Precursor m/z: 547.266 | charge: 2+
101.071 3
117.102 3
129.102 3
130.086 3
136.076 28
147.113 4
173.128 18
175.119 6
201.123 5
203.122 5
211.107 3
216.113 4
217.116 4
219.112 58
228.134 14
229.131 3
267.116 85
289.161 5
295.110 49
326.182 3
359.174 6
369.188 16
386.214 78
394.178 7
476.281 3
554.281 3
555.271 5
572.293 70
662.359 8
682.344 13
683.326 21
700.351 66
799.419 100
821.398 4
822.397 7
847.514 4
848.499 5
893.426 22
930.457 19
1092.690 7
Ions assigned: 175.119 [y1], 289.161 [y3], 386.214 [y4], 572.293 [y5], 700.351 [y6], 799.419 [y7], 930.457 [y8], 295.110 [b2], 394.178 [b3], 369.188 [y4-NH3], 555.271 [y5-NH3], 683.326 [y6-NH3], 267.116 [a2], 228.134 [int VQ], 359.174 [int MVQ], 101.071 [imm Q], 136.076 [imm Y]
Candidate peptides:
* YMVQWPGGR (very high)
Mods: none; Formula: C50H72N14O12S; Calculated mass: 1092.5175 Da; Measured neutral mass: 1092.517 Da; Order taken from the database: none

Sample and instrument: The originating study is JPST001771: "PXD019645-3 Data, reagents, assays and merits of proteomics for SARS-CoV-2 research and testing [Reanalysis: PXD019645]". Recorded for this sample: material: cells. Peptides were generated by digestion with trypsin. MS instrument: Orbitrap Fusion Lumos.